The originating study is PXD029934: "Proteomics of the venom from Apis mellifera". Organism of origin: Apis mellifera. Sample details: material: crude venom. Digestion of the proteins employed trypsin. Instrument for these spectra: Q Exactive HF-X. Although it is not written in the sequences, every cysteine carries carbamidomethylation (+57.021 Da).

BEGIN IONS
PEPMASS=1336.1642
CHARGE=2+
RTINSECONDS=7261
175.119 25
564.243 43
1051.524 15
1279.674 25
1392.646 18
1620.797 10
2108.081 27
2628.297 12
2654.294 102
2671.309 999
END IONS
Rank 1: RYEDNIFLPEDCLLFTIELDR (60%)
Peak annotations:
y1	175.12
y10	1279.67
y13	1620.80
y17	2108.08
b4	564.24
b8	1051.52
b11	1392.65
parent	2671.31